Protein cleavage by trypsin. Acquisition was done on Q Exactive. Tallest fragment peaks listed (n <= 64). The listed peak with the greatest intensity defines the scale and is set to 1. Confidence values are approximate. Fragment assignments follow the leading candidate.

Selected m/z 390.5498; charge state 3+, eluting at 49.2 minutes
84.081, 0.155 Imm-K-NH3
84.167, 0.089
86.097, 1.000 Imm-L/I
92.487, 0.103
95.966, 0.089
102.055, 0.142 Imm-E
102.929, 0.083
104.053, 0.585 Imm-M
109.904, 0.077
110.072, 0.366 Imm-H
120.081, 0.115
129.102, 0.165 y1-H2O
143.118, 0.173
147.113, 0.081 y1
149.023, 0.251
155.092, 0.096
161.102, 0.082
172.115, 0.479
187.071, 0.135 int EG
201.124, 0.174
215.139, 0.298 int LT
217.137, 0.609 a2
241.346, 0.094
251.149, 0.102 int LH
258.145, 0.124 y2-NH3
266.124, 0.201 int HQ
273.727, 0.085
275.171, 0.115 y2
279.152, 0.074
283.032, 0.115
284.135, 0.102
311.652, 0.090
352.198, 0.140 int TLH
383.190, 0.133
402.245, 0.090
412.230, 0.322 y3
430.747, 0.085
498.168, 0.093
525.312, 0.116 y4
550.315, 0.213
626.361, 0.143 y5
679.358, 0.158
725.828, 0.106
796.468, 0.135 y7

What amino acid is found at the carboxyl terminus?
Lysine (K).

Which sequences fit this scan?
MLEGLTLHQK, confident, 99%

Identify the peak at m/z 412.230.
At m/z 412.230: y3, corresponding to the last 3 residues (HQK), charge 1+.

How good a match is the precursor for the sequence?
The calculated value is m/z 390.5498, and the resulting error is +0.1 ppm.